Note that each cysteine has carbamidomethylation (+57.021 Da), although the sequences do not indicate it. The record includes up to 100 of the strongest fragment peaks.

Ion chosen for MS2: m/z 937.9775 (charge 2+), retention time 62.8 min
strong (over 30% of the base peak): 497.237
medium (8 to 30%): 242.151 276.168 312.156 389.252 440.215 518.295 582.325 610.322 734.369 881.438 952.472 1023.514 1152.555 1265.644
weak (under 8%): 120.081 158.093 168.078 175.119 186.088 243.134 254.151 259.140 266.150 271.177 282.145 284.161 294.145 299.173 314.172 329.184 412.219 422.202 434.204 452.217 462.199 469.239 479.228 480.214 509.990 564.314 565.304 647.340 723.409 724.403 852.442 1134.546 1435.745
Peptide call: (pyro)-QSIQGILEAAFSEELTR - confident
Molecular formula: C82H131N21O29 | Mass error: -0.9 ppm | Share of listed intensity explained: 92% | Cleavages seen: 14 of 16 | Protein: C3a anaphylatoxin chemotactic receptor (C3AR1, Q16581) | Species: Homo sapiens | Order not fixed by the main ion series: Q1-I3
Peak annotations: 175.119 = y1+, 276.168 = y2+, 389.252 = y3+, 518.295 = y4+, 647.340 = y5+, 734.369 = y6+, 881.438 = y7+, 952.472 = y8+, 1023.514 = y9+, 1152.555 = y10+, 1265.644 = y11+, 1435.745 = y13+, 312.156 = b3+, 440.215 = b4+, 497.237 = b5+, 610.322 = b6+, 723.409 = b7+, 852.442 = b8+, 158.093 = y1-NH3+, 259.140 = y2-NH3+, 1134.546 = y10-H2O+, 294.145 = b3-H2O+, 422.202 = b4-H2O+, 479.228 = b5-H2O+, 480.214 = b5-NH3+, 284.161 = a3+, 412.219 = a4+, 469.239 = a5+, 582.325 = a6+, 186.088 = internal-QG, 242.151 = internal-IQ, 243.134 = internal-LE, 299.173 = internal-IQG, 314.172 = internal-LEA, 329.184 = internal-SIQ, 120.081 = imm(F)

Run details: Origin (species): Homo sapiens. The peptides result from digestion with trypsin. Method used for fragmentation: HCD.